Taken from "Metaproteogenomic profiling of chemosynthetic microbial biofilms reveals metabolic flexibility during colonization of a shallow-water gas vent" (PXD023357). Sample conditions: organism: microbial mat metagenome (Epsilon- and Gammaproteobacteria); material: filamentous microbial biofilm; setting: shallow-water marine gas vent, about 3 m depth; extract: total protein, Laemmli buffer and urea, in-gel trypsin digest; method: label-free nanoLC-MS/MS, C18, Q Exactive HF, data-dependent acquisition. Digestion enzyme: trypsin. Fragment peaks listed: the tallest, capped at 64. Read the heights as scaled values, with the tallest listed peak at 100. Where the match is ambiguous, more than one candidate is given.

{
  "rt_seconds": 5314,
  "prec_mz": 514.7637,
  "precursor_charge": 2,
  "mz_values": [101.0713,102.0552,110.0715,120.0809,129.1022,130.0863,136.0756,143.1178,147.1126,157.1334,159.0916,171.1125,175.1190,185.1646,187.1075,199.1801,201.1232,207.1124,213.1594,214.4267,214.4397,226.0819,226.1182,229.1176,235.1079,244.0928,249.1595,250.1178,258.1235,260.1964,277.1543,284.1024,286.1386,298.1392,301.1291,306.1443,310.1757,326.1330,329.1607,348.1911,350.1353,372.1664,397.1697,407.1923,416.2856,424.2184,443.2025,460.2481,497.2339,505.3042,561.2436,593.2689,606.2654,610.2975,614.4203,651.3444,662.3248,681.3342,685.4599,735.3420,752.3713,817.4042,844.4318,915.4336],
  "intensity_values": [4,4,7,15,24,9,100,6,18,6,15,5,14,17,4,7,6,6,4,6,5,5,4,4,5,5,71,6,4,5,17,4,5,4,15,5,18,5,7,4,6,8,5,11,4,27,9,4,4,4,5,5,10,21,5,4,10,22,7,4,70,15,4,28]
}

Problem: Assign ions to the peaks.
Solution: 147.1126 y1; 310.1757 y2; 424.2184 y3; 610.2975 y4; 681.3342 y5; 752.3713 y6; 915.4336 y7; 277.1543 b2; 348.1911 b3; 129.1022 y1-H2O; 130.0863 y1-NH3; 407.1923 y3-NH3; 593.2689 y4-NH3; 735.3420 y6-NH3; 249.1595 a2; 207.1124 int. YA-CO; 235.1079 int. YA; 258.1235 int. AW; 301.1291 int. WN; 306.1443 int. YAA; 329.1607 int. AAW; 372.1664 int. AWN; 443.2025 int. AAWN; 136.0756 imm. Y; 159.0916 imm. W

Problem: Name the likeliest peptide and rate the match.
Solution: IYAAWNYK
Match confidence: firm